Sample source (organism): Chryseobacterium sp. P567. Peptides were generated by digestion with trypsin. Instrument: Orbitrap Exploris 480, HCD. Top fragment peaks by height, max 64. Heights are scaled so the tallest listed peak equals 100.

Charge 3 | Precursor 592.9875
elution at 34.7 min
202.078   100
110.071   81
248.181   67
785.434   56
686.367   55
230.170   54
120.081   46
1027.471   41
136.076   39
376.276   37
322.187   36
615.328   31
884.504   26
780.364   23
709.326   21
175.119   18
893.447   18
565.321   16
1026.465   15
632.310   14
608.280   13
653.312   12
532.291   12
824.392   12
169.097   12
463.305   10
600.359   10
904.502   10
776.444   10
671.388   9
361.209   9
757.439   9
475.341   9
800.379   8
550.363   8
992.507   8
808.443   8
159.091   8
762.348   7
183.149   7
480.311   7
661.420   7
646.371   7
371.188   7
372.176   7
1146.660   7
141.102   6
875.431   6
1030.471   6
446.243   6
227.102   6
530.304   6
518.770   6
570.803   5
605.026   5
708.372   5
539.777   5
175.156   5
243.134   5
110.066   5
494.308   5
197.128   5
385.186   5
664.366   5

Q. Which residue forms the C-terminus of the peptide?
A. Residue: arginine (R).

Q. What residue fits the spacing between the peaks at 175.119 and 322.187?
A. Gap of 147.068 observed, consistent with residue mass 147.068 for phenylalanine (F).

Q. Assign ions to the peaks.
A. 120.08 immonium F; 175.12 y1; 230.17 whole tag; 322.19 y2; 608.28 y5; 615.33 b4; 686.37 b5; 708.37 y14-H2O 2+; 709.33 y6; 757.44 a6; 762.35 y7-H2O; 780.36 y7; 785.43 b6; 875.43 y8-H2O; 884.50 b7; 893.45 y8; 992.51 y9

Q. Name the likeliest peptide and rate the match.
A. [TMT6plex]-NGVDAVVIATGNDFR, 0.99

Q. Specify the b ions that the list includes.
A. b4, b5, b6 and b7.

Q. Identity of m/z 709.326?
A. Ion y6 is the peak at m/z 709.326: the last 6 residues (TGNDFR), charge 1+.